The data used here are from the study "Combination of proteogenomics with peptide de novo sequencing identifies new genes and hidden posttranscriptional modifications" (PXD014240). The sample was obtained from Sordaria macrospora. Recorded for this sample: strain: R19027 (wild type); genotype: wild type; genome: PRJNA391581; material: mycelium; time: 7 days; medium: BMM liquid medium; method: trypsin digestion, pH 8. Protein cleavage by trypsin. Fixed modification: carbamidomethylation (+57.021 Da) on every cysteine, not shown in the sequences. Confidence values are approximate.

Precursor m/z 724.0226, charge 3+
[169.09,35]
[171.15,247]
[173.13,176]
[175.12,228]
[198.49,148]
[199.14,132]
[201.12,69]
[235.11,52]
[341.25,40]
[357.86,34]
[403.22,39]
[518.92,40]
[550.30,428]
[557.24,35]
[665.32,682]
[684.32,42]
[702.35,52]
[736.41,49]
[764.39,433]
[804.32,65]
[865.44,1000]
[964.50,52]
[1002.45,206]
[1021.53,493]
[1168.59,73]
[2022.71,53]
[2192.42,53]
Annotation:
y1 +R	175.12
y3 +LD	403.22
y4 +F	550.30
y5 +D	665.32
y6 +V	764.39
y7 +T	865.44
y8 +V	964.50
y9 +G	1021.53
y10 +F	1168.59
b2 +VV	199.14
b7	702.35
b10 +AND	1002.45
a2	171.15
internal VT-CO	173.13
internal VT	201.12
Likeliest peptide: VVGLDSMANDFGVTVDFLDR
P(correct): 99%
Could also be: none in contention
Modifications: none | Formula: C95H148N24O32S | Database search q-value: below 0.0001 | Measured neutral mass: 2169.046 Da